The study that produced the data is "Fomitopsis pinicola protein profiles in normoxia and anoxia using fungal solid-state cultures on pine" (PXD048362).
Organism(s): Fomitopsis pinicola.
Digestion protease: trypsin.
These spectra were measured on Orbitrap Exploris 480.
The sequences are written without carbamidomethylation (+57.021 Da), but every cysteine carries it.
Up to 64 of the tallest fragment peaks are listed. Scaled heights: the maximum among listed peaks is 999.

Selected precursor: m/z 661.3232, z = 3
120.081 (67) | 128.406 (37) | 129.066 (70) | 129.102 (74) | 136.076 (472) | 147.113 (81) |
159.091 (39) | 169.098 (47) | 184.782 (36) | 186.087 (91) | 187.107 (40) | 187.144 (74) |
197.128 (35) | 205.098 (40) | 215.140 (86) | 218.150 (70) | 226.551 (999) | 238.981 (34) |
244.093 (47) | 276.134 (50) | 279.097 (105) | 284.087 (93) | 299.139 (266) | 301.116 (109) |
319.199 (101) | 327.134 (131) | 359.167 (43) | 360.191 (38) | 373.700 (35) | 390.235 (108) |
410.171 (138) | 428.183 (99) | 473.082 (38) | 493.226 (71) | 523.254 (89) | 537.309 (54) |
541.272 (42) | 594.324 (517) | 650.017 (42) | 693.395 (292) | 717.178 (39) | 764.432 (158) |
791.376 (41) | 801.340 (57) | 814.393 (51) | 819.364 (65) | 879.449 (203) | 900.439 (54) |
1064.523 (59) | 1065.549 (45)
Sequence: YYTIYDVGQDAVGFATAK [very strong, 99%]
Error: +0.4 ppm | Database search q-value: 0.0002 | Protein: Peptidase A1 domain-containing protein (FOMPIDRAFT_1022337, S8EKF6) | Residues: 399-416 | Neutral mass: 1980.948 Da | Residues whose order the peaks leave open: Y5-D6, G8-Q9
Matched peaks:
120.081 (67) = imm(F) | 128.406 (37) = ? | 129.066 (70) = ? | 129.102 (74) = y1-H2O | 136.076 (472) = imm(Y) | 147.113 (81) = y1 |
159.091 (39) = ? | 169.098 (47) = ? | 184.782 (36) = ? | 186.087 (91) = int GQ | 187.107 (40) = y4-NH3++ | 187.144 (74) = int TI-CO |
197.128 (35) = int TI-H2O | 205.098 (40) = int GF | 215.140 (86) = int TI | 218.150 (70) = y2 | 226.551 (999) = ? | 238.981 (34) = ? |
244.093 (47) = int QD | 276.134 (50) = int GFA | 279.097 (105) = int YD | 284.087 (93) = ? | 299.139 (266) = a2 | 301.116 (109) = int GQD |
319.199 (101) = y3 | 327.134 (131) = b2 | 359.167 (43) = ? | 360.191 (38) = ? | 373.700 (35) = ? | 390.235 (108) = y4 |
410.171 (138) = b3-H2O | 428.183 (99) = b3 | 473.082 (38) = ? | 493.226 (71) = ? | 523.254 (89) = b4-H2O | 537.309 (54) = y5 |
541.272 (42) = b4 | 594.324 (517) = y6 | 650.017 (42) = ? | 693.395 (292) = y7 | 717.178 (39) = ? | 764.432 (158) = y8 |
791.376 (41) = ? | 801.340 (57) = b6-H2O | 814.393 (51) = ? | 819.364 (65) = b6 | 879.449 (203) = y9 | 900.439 (54) = ? |
1064.523 (59) = y11 | 1065.549 (45) = ?